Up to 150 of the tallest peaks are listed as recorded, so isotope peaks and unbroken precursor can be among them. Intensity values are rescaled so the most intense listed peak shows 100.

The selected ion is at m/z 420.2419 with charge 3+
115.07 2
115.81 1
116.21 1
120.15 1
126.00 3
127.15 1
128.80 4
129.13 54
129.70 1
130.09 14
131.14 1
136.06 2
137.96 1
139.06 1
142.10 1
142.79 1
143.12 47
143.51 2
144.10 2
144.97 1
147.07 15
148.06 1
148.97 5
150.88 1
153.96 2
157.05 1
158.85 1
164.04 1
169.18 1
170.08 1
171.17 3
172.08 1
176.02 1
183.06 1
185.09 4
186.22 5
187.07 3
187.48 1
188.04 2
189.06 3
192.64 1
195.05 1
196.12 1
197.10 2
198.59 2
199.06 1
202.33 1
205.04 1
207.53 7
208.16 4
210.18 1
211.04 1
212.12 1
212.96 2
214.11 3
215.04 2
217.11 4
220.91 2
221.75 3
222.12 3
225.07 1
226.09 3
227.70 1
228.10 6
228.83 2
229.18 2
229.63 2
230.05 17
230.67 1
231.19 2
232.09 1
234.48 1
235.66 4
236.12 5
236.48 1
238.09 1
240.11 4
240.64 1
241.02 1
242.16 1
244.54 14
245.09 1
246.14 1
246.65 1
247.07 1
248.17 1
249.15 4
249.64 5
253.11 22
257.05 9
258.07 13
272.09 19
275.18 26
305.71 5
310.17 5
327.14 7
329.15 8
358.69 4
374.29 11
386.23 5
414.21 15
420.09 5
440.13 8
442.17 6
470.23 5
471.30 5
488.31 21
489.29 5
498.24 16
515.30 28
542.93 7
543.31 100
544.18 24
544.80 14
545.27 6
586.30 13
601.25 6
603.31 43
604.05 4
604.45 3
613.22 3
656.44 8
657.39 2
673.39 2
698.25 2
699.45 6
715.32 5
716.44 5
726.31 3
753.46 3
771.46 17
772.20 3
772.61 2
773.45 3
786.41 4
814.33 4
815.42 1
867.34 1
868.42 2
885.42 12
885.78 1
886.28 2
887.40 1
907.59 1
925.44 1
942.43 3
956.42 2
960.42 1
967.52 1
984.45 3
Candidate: RDSEIGNLVKK
Chance of being right: 0.90
Close rivals: RDSEINGLVKK (prob. 0.05)
Two adjacent residues could be the other way round.
PTMs: none
Molecular formula: C53H95N17O18
Precursor error: -0.2 ppm
Explained intensity: 26%
Cleavages seen: 6 of 10
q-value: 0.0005
Residues whose order the peaks leave open: R1-D2, S3-E4, G6-L8
Interpreted peaks, assuming the first: 129.13 is a1 or y1-H2O | 147.07 is y1 | 244.54 is b4^2+ or y4^2+ | 258.07 is y7^3+ or y2-NH3 | 272.09 is b2 | 275.18 is y2 | 374.29 is y3 | 386.23 is y7^2+ | 414.21 is precursor-H2O^3+ | 488.31 is b4 | 489.29 is b4 isotope | 601.25 is b5 | 771.46 is y7 | 885.42 is b8 | 984.45 is b9

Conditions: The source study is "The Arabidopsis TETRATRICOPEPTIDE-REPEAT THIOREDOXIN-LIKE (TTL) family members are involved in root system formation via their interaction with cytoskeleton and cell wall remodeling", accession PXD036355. Sample organism: Arabidopsis thaliana. Experimental condition: material: seedlings (2-week-old); extract: anti-GFP immunoprecipitate. The digestion used trypsin. Run on Orbitrap Fusion. Expect fragment mass errors of up to 0.5 m/z.